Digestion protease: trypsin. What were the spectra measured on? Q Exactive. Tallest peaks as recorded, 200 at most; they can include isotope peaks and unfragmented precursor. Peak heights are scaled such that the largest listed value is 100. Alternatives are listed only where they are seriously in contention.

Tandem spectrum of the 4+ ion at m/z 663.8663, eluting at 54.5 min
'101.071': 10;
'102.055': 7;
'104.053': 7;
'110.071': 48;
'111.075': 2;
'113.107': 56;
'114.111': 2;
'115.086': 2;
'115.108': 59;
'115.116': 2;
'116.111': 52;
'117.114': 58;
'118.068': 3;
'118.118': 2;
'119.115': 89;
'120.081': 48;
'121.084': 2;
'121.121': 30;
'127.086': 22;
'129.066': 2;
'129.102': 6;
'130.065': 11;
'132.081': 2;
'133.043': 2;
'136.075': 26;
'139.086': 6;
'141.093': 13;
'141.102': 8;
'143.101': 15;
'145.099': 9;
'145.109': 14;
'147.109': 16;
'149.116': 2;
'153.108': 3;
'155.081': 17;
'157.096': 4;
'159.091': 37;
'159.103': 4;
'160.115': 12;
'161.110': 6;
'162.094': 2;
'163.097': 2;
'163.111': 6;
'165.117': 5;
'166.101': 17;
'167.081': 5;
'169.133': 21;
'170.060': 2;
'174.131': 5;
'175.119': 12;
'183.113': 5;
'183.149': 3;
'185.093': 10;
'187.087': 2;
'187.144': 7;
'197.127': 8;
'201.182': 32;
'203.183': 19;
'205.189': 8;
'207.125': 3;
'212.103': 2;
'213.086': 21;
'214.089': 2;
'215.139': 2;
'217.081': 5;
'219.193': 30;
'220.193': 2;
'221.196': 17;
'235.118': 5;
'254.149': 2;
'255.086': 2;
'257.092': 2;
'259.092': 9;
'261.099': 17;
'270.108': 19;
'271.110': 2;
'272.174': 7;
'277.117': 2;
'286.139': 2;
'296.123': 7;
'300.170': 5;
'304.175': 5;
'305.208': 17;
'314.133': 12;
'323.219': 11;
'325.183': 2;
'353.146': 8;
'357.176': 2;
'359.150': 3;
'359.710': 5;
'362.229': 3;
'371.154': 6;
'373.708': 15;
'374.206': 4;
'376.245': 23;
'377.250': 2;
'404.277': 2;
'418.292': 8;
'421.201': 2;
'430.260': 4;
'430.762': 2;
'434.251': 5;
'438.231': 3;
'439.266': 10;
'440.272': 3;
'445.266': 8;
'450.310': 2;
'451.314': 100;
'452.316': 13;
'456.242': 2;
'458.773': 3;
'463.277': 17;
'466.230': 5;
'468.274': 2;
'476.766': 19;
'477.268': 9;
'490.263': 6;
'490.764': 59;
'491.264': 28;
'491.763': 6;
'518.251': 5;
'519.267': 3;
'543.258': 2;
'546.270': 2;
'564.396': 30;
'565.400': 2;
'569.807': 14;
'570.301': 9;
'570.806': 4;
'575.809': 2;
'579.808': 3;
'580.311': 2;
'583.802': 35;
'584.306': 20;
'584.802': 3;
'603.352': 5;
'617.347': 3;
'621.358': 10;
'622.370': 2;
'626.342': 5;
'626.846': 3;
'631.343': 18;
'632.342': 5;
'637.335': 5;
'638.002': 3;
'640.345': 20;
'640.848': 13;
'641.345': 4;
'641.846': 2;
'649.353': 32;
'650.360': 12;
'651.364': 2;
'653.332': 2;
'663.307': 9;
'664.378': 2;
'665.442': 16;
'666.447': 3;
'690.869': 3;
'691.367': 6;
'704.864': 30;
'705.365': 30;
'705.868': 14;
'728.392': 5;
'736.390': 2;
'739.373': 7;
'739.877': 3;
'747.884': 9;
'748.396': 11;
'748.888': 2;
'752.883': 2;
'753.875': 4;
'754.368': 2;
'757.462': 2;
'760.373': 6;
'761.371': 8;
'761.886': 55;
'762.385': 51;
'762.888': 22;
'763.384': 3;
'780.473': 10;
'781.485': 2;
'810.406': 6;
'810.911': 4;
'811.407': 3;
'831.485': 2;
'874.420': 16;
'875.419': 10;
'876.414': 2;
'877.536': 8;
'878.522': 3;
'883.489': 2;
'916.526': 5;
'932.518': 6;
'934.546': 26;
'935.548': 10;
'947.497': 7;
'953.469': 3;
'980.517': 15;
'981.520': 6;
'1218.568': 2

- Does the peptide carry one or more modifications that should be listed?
  Yes, as follows: an iTRAQ 8-plex tag on the N-terminus and an iTRAQ 8-plex tag on K18.

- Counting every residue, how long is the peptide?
  Residues: 18.

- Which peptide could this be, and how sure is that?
  [+304.2054]-ASWPPHWLENPVGPDTLK[+304.2054]
ID confidence: 0.99
Close rivals: none found

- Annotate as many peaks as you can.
  102.055 → Imm-E
110.071 → Imm-H
111.075 → Imm-H isotope
113.107 → reporter ion
114.111 → reporter ion
115.108 → reporter ion
115.116 → reporter ion
116.111 → reporter ion
117.114 → reporter ion
118.118 → reporter ion
119.115 → reporter ion
121.121 → reporter ion
127.086 → int GP-CO
129.102 → int VG-CO
155.081 → int GP
157.096 → int VG
159.091 → Imm-W
169.133 → int PV-CO
187.144 → int TL-CO
197.127 → int PV
207.125 → int PH-CO
212.103 → int NP
213.086 → int PD
214.089 → int PD isotope
215.139 → int TL
217.081 → int DT
235.118 → int PH
254.149 → int PVG
270.108 → int GPD
271.110 → int GPD isotope
272.174 → int WL-CO
296.123 → int PDT-H2O
300.170 → int WL
305.208 → tag ion
314.133 → int PDT
357.176 → int LEN
371.154 → int GPDT
376.245 → b1
377.250 → b1 isotope
430.260 → y5-H2O²⁺
430.762 → y5-H2O²⁺ isotope
439.266 → y5²⁺
445.266 → b2-H2O
451.314 → y1
452.316 → y1 isotope
458.773 → y6-H2O²⁺
463.277 → b2
466.230 → int PVGPD
490.764 → b6²⁺
491.264 → b6²⁺ isotope
491.763 → b6²⁺ 2nd isotope
518.251 → int WPPH
564.396 → y2
565.400 → y2 isotope
583.802 → b7²⁺
584.306 → b7²⁺ isotope
621.358 → a3
631.343 → b3-H2O
632.342 → b3-H2O isotope
640.345 → b8²⁺
640.848 → b8²⁺ isotope
641.345 → b8²⁺ 2nd isotope
641.846 → b8²⁺ 3rd isotope
649.353 → b3
650.360 → b3 isotope
651.364 → b3 2nd isotope
704.864 → b9²⁺
705.365 → b9²⁺ isotope
705.868 → b9²⁺ 2nd isotope
728.392 → b4-H2O
752.883 → b10-H2O²⁺
760.373 → int PPHWLE
761.886 → b10²⁺
762.385 → b10²⁺ isotope
762.888 → b10²⁺ 2nd isotope
763.384 → b10²⁺ 3rd isotope
780.473 → y4
810.406 → b11²⁺
810.911 → b11²⁺ isotope
811.407 → b11²⁺ 2nd isotope
916.526 → y6-H2O
934.546 → y6
935.548 → y6 isotope
980.517 → b6
981.520 → b6 isotope

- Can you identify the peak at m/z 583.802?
  m/z 583.802 = b7²⁺; the first 7 residues (ASWPPHW), charge 2+.